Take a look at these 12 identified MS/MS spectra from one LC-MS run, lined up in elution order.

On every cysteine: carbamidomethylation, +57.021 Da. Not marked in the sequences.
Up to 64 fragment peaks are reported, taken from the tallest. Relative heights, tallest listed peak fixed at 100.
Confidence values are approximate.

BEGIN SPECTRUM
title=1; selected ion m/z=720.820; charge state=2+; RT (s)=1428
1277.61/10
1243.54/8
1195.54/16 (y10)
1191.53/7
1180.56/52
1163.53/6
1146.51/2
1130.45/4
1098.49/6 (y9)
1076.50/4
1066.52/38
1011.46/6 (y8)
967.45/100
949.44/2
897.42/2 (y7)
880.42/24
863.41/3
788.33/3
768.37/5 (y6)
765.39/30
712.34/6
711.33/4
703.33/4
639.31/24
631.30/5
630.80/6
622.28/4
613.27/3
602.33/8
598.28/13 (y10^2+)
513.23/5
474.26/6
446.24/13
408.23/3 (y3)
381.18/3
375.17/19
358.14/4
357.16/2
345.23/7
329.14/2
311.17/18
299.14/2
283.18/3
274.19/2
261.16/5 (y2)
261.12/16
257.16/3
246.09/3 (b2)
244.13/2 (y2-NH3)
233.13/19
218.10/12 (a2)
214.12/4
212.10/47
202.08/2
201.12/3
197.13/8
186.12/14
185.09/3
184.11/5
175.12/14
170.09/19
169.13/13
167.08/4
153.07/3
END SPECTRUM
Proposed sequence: NMPSNESCLFNK 90%
Formula: C59H93N17O21S2
Probably co-isolated: YPNVSDYQEAVR, charge 2, m/z 720.84; its peaks: y1 = 175.12, b2 = 261.12, y2 = 274.19, y3 = 345.23, b3 = 375.17, y5 = 602.33, y6 = 765.39, y7 = 880.42, y8 = 967.45, y9 = 1066.52, y10 = 1180.56, y11 = 1277.61

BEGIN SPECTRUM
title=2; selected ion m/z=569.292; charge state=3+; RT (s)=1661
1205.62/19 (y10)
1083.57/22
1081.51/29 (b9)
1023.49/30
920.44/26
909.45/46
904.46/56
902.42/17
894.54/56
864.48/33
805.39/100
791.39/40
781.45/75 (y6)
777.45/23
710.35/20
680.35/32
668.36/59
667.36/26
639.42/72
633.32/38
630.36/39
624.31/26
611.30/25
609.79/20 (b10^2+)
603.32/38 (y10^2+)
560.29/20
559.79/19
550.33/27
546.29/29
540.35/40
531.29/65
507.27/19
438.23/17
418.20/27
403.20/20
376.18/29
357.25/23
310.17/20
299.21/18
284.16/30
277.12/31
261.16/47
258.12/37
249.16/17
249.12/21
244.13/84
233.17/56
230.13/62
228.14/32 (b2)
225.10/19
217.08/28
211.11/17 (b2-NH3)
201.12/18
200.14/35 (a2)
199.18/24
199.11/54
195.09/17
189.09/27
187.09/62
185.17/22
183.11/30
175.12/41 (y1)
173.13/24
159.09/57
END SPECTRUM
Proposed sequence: NLLCGFYGRHAELR 90%
Formula: C75H116N24O20S

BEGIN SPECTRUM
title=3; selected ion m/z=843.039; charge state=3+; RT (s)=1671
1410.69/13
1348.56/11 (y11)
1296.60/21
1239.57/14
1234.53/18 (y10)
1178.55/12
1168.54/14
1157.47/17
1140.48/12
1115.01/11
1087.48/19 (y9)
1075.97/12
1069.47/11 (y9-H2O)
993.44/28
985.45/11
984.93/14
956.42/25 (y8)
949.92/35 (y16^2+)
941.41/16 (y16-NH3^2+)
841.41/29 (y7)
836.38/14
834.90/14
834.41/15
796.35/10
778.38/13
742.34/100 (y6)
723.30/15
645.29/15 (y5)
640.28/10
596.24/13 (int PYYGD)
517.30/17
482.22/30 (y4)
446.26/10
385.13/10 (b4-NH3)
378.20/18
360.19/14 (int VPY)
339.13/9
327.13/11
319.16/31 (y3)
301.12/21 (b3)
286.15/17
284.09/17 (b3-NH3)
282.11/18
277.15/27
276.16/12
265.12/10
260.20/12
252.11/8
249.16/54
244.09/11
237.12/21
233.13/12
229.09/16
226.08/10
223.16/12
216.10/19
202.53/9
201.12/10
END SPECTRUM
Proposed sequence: GNETNINQGNHNFMDVPYYGDK 99%
Formula: C108H155N31O38S

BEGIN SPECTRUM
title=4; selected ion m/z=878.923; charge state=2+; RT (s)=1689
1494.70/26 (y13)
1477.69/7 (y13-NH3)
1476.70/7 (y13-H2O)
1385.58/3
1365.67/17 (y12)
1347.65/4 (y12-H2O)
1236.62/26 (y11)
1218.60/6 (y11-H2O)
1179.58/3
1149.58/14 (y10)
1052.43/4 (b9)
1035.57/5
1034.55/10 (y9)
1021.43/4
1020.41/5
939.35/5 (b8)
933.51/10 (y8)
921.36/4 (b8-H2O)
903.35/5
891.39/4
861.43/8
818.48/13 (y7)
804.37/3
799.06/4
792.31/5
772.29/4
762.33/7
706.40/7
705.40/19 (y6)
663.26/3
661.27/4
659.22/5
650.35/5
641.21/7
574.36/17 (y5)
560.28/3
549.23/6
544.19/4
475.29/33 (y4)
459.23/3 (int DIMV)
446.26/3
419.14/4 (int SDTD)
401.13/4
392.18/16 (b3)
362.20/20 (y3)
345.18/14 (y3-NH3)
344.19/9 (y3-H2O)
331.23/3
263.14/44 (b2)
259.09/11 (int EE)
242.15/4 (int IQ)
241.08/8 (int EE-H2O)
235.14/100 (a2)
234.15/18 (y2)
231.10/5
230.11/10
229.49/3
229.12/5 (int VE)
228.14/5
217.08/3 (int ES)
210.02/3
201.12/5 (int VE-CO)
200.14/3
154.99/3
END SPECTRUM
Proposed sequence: YVEESDTDIMVIQSK 99%
Formula: C75H121N17O29S

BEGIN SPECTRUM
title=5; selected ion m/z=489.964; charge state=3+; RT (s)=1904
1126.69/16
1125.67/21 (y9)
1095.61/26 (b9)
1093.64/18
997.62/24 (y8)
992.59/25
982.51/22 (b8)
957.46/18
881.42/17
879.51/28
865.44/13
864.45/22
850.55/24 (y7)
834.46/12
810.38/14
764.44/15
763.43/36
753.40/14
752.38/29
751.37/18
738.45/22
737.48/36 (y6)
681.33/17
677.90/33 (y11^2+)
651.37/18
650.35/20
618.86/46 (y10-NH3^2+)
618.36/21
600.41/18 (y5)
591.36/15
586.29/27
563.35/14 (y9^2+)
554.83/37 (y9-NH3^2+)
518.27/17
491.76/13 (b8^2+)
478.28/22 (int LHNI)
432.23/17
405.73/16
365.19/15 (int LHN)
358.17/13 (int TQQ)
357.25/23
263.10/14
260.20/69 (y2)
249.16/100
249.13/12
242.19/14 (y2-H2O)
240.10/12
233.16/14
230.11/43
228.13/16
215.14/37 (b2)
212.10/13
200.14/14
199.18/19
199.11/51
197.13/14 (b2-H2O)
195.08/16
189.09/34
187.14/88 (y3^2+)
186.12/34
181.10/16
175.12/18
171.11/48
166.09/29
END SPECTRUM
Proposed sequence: ITQQFLHNIIIK 99%
Formula: C69H114N18O17

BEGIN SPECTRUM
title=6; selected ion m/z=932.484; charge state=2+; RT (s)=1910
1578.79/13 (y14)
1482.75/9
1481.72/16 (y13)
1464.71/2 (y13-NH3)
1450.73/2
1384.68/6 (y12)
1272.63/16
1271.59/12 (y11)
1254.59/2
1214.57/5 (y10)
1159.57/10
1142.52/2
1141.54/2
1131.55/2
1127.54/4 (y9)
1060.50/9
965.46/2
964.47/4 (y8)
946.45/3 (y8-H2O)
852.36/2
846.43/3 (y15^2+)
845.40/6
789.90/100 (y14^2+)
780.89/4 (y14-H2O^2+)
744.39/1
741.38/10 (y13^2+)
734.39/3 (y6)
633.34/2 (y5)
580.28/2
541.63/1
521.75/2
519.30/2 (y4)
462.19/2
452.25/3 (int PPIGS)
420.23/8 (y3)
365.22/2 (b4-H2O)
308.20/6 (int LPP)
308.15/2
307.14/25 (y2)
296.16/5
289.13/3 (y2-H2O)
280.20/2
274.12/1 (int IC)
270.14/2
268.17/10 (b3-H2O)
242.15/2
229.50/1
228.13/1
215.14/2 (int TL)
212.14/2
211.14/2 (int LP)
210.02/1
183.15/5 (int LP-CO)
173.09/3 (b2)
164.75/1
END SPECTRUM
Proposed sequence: ATLPPIGSYTETNVICK 99%
Formula: C82H134N20O27S

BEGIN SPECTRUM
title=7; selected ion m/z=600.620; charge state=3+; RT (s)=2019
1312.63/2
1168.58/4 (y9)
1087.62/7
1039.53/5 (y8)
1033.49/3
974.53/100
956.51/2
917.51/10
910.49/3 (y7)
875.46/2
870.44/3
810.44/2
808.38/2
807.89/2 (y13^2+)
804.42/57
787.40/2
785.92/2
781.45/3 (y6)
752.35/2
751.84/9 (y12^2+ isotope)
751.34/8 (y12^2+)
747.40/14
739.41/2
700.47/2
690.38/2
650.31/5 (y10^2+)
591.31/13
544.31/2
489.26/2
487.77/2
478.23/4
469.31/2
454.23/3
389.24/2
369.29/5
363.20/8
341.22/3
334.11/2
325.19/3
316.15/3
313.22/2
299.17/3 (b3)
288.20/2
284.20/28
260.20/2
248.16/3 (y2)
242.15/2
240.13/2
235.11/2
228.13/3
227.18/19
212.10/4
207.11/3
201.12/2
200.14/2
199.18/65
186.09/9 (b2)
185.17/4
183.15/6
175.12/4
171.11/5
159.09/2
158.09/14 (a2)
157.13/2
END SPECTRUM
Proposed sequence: NAISDMEEEYKELTK 90%
Formula: C76H122N18O30S
Probably co-isolated: IIGLGGVLDTSR, charge 2, m/z 600.85; its peaks: y1 = 175.12, b2 = 227.18, b3 = 284.20, y3 = 363.20, y4 = 478.23, y5 = 591.31, y6 = 690.38, y7 = 747.40, y8 = 804.42, y9 = 917.51, y10 = 974.53, y11 = 1087.62

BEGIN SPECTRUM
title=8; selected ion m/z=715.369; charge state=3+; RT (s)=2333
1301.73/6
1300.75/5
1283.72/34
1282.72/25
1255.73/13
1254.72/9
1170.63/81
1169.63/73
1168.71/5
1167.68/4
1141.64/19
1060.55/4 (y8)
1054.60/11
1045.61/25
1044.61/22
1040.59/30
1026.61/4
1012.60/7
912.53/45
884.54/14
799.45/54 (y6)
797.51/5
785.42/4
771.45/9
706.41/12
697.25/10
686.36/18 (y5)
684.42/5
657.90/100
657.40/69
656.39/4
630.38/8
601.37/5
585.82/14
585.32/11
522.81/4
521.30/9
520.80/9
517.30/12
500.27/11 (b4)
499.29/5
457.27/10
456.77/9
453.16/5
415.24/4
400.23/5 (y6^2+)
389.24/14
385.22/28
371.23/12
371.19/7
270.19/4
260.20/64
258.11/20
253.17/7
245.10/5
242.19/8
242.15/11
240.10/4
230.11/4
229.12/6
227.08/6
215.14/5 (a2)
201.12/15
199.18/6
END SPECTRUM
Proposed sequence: EIEKENILDNFINVYYK 90%
Formula: C99H150N22O31

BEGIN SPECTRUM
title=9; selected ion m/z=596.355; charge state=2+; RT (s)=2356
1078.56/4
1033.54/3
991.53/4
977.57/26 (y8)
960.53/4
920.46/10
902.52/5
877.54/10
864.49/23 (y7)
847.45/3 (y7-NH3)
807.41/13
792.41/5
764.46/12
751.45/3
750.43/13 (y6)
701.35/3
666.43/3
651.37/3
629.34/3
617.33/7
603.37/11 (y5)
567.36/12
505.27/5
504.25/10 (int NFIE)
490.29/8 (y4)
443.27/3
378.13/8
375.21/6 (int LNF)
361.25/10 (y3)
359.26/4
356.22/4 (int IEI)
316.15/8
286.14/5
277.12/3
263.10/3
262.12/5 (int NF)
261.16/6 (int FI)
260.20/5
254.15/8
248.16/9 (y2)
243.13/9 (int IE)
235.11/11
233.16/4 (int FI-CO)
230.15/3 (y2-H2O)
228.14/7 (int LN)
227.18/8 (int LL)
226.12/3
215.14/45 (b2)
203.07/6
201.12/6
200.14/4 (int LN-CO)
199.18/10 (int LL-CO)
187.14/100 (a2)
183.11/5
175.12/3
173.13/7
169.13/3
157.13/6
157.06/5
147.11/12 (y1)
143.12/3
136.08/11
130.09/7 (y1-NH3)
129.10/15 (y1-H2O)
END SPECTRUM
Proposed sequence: TLLNFIEITK 99%
Formula: C56H94N12O16

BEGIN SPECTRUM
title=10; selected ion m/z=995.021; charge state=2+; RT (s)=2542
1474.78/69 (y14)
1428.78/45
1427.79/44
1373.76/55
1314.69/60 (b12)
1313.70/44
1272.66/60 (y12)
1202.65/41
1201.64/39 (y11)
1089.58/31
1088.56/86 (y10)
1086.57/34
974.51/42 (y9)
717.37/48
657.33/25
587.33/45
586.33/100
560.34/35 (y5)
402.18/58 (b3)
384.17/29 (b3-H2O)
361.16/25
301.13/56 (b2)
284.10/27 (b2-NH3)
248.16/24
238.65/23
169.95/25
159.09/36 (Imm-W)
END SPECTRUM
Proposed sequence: WNTLTTALNGIEDSLNVK 99%
Formula: C87H141N23O30
Probably co-isolated: SICSIINLQQLMPVNTR, charge 2, m/z 994.03; its peaks: b3 = 361.16, y5 = 586.33, y6 = 717.37, y9 = 1086.57, y11 = 1313.70

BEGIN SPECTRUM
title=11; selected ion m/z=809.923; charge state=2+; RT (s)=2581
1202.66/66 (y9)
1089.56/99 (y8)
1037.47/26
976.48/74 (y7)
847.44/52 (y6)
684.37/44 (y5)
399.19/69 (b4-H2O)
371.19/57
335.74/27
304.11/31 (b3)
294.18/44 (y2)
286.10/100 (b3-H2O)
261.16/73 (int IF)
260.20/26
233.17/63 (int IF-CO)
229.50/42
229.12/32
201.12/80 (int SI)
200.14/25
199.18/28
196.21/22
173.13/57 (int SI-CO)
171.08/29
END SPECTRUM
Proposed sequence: ESSILLEYYNIFK 99%
Formula: C77H115N15O23

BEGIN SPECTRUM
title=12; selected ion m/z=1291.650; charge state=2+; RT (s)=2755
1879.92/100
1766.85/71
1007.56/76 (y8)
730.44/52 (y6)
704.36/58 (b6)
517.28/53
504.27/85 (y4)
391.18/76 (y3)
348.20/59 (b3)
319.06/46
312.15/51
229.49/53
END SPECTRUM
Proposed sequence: SFLENILNEQNCINYLLIEDK 90%
Formula: C114H180N28O38S

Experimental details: The peptides result from digestion with trypsin. MS2 fragmentation method: HCD.